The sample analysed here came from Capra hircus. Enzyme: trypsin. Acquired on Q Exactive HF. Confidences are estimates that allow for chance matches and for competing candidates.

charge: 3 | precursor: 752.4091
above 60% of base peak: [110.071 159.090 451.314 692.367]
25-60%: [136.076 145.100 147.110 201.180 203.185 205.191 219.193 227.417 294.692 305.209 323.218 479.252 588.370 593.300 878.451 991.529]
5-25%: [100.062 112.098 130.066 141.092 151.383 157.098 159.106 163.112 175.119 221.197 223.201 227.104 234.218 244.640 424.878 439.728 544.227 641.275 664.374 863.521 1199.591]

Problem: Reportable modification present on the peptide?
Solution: Yes. Mods: an iTRAQ 8-plex tag on the N-terminus, propionamide on C1 and an iTRAQ 8-plex tag on K13.

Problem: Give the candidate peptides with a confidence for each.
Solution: (itraq8)-C(pam)NVWILDGDLYHK(itraq8) (90%)

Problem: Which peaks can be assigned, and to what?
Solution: imm. H = 110.071, imm. Y = 136.076, imm. W = 159.090, y2^2 = 294.692, whole tag = 305.209, y1 = 451.314, b1 = 479.252, y2 = 588.370, b2 = 593.300, a3 = 664.374, b3 = 692.367, b4 = 878.451, b5 = 991.529

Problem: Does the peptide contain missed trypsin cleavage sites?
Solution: No, none.

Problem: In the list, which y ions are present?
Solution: y1 and y2.

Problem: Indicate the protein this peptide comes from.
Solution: Dynein light intermediate chain (A0A8C2Y3F1), residues 104 to 116 (shared; other genes: 1).

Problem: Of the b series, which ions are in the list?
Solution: b1, b2, b3, b4 and b5.